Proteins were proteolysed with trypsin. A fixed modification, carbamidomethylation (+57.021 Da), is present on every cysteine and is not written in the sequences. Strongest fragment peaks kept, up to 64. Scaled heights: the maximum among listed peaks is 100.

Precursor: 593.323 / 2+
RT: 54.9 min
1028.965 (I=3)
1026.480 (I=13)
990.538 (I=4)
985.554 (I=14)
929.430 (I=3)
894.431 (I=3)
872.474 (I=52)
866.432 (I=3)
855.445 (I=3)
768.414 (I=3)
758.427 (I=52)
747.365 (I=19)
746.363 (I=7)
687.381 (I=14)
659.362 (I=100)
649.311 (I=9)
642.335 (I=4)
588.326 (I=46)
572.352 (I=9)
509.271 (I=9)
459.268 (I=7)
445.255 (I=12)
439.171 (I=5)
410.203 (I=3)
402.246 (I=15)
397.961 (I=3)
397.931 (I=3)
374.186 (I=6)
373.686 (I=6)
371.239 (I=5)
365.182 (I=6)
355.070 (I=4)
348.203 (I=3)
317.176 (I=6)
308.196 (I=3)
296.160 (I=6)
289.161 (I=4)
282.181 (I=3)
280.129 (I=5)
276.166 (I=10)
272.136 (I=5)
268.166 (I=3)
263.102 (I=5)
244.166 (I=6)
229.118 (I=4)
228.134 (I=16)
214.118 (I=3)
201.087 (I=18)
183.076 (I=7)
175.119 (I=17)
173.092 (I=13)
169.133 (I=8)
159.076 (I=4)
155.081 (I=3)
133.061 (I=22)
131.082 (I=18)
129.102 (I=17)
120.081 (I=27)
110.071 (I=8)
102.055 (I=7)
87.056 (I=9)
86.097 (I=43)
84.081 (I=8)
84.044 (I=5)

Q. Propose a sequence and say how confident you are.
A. EALNVAWLNR [firm, 99%]

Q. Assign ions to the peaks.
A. y5 = 659.362; y7 = 872.474; y6 = 758.427; y4 = 588.326; imm L/I = 86.097; b2 = 201.087; y1 = 175.119; internal-LN = 228.134; y3 = 402.246; y8 = 985.554; a2 = 173.092; imm N = 87.056; b5-H2O = 509.271; a1 = 102.055; b2-H2O = 183.076; b3-H2O = 296.160; imm E-H2O = 84.044; y2-NH3 = 272.136; y5-NH3 = 642.335; y2 = 289.161; y7-NH3 = 855.445; b4-H2O = 410.203; internal-NV = 214.118